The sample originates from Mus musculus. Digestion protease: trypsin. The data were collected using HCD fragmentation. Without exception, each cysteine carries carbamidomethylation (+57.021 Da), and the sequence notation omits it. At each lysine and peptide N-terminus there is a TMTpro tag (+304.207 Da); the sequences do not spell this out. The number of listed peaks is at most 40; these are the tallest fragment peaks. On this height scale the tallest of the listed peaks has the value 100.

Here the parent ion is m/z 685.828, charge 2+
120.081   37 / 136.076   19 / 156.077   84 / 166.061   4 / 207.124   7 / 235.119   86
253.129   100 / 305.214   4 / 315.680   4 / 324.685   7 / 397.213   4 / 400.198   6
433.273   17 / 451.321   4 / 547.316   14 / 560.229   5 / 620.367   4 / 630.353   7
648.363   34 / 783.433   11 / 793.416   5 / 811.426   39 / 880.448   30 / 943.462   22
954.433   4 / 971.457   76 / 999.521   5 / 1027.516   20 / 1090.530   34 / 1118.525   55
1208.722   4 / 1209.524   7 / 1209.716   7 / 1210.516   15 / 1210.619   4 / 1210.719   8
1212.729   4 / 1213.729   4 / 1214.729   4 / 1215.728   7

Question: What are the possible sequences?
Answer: QNTYCFPH (confidence 0.99)

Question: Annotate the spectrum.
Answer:
ion	m/z
y2	253.13
y2-H2O	235.12
y1	156.08
b5	971.46
b6	1118.53
b4	811.43
imm(F)	120.08
b3	648.36
a6	1090.53
a5	943.46
imm(Y)	136.08
b1	433.27
b2	547.32
a4	783.43
b3-H2O	630.35
y3	400.20
y4	560.23
b4-H2O	793.42
a3	620.37
intact tag	305.21
b5-NH3	954.43

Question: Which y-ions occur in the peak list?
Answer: y1, y2, y3 and y4.

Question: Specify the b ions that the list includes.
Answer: b1, b2, b3, b4, b5 and b6.

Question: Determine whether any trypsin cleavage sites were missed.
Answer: The peptide contains none.